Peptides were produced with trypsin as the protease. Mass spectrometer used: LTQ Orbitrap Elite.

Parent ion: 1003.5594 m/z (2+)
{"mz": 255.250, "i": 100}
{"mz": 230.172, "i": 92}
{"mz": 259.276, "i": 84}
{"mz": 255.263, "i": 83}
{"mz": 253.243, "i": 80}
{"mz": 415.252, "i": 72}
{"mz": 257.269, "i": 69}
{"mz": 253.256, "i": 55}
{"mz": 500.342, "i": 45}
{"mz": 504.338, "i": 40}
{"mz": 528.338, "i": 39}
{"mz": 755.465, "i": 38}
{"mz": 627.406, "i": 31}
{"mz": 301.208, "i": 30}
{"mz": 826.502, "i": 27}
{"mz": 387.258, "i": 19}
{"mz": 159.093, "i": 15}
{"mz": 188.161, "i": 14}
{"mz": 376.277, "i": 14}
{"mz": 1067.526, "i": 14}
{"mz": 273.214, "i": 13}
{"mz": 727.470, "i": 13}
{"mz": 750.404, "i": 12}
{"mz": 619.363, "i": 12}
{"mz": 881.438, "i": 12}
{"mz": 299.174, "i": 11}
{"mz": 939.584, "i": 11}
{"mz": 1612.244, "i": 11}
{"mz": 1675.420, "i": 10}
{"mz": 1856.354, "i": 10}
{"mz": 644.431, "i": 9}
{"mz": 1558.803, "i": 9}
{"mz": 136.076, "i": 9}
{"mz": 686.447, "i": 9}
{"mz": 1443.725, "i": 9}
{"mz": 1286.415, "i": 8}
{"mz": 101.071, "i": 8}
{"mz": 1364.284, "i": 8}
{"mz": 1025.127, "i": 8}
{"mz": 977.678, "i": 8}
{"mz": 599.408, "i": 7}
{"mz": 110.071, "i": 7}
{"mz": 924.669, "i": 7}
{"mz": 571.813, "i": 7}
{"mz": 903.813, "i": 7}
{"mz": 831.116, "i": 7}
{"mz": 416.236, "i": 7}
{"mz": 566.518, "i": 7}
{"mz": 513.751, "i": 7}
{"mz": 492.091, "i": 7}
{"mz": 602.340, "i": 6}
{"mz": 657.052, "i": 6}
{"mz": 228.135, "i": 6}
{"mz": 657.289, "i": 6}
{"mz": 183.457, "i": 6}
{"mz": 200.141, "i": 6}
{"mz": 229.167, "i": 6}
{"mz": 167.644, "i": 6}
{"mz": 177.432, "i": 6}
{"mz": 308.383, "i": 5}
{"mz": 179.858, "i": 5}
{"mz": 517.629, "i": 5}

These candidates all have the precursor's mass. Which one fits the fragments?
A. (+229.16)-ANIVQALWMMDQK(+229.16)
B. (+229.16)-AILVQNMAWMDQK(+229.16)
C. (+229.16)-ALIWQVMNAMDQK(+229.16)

A ((+229.16)-ANIVQALWMMDQK(+229.16)).

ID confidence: firm, 99%
Peaks accounted for:
mz,ion
376.28,y1
504.34,y2
619.36,y3
750.40,y4
881.44,y5
1067.53,y6
301.21,b1
415.25,b2
528.34,b3
627.41,b4
755.47,b5
826.50,b6
939.58,b7
602.34,y3-NH3
273.21,a1
387.26,a2
500.34,a3
599.41,a4
727.47,a5
299.17,int(VQA)
101.07,imm Q
159.09,imm W
230.17,cleaved tag